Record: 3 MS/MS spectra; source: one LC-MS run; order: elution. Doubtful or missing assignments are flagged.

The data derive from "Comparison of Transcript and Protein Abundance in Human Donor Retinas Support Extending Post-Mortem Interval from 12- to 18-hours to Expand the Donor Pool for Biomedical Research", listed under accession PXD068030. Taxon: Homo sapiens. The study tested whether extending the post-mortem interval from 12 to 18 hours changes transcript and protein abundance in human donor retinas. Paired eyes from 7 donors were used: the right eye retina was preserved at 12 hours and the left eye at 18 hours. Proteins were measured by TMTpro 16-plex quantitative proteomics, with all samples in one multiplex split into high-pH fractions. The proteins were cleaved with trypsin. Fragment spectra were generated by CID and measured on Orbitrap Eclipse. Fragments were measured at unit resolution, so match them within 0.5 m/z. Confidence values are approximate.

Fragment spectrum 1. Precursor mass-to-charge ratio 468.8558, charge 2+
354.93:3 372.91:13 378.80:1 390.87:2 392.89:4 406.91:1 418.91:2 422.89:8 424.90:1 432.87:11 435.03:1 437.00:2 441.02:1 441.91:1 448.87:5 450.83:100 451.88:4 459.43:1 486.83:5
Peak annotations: none
Proposed peptides: none found

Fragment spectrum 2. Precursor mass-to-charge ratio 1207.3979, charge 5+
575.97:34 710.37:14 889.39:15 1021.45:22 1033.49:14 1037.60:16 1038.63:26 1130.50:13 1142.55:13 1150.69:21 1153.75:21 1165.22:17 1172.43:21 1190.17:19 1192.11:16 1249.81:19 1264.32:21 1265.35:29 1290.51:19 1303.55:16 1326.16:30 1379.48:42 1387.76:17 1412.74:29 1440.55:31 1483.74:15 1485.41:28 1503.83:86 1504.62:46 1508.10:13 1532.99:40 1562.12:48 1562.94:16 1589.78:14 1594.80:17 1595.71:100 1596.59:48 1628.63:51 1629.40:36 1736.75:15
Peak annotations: none
Proposed peptides: unassigned

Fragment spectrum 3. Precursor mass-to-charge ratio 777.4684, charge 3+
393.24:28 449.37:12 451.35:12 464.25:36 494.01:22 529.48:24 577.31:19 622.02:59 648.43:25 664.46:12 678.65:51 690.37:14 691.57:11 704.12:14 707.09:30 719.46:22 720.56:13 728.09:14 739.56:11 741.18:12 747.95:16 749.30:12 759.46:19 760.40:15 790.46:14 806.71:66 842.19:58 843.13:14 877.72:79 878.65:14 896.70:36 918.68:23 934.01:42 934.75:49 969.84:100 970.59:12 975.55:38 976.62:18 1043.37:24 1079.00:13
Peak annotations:
  393.24 y3 +FAR
  464.25 y4 +A
  577.31 y5 +L
  648.43 y6 +A
  719.46 y7 +A
  790.46 y8 +A
  918.68 y9 +Q
  975.55 y10 +G
  494.01 b7++
  622.02 b10++ +AQG
  678.65 b11++ +I
  707.09 b12++ +G
  806.71 b14++ +QA
  842.19 b15++ +A
  877.72 b16++ +A
  934.01 b17++ +L
  969.84 b18++ +A
  1043.37 b19++ +F
  1079.00 b20++ +A
  720.56 y7 iso1
  976.62 y10 iso1
Proposed peptides:
1. (+304.21)-VIILTAAAQGIGQAAALAFAR, probability 90%